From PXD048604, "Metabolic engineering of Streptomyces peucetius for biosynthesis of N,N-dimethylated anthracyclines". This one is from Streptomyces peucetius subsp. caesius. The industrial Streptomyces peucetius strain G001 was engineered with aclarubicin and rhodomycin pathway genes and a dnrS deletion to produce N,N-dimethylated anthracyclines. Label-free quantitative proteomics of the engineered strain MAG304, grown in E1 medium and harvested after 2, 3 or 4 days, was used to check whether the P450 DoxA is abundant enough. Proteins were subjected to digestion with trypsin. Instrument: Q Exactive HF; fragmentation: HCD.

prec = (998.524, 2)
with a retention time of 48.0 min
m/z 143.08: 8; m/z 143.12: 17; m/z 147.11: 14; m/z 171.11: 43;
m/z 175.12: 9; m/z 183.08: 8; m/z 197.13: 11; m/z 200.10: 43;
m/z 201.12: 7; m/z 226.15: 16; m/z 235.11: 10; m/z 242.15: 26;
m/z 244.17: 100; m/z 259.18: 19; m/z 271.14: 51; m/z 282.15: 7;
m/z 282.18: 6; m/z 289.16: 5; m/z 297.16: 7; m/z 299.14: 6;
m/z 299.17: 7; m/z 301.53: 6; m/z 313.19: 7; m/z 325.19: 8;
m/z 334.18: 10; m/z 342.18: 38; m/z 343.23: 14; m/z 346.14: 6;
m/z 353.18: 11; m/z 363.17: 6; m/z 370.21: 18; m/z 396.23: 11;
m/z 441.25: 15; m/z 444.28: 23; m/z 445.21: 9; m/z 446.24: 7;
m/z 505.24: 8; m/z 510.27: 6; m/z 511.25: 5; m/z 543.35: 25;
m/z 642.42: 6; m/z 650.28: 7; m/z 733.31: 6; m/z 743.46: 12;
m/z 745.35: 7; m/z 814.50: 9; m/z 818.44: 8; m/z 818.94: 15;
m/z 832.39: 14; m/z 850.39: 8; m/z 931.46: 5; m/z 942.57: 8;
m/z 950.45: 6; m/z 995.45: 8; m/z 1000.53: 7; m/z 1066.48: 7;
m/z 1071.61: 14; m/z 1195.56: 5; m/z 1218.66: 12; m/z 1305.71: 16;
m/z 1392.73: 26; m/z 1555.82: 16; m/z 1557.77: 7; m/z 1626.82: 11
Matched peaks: 143.08: internal-AA; 143.12: a_2; 147.11: y_1; 171.11: b_2; 197.13: internal-VP; 200.10: internal-AQ; 201.12: internal-TV; 226.15: y_2-H2O; 235.11: internal-AY; 242.15: b_3; 244.17: y_2; 271.14: internal-AAQ; 342.18: internal-AAQA; 343.23: y_3; 353.18: b_4-NH3; 363.17: internal-QAY; 370.21: b_4; 441.25: b_5; 444.28: y_4; 543.35: y_5; 642.42: y_6; 743.46: y_7; 814.50: y_8; 942.57: y_9; 1071.61: y_10; 1305.71: y_12; 1392.73: y_13; 1626.82: y_15
Sequence: VAAQAYSSFEQATVVTVPK [very high]
Molecular formula: C90H142N22O29
Matched intensity: 67%
Bonds covered: 16 of 18
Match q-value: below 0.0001
Precursor neutral mass: 1995.033 Da
Order not fixed by the main ion series: V1-A2, S8-F9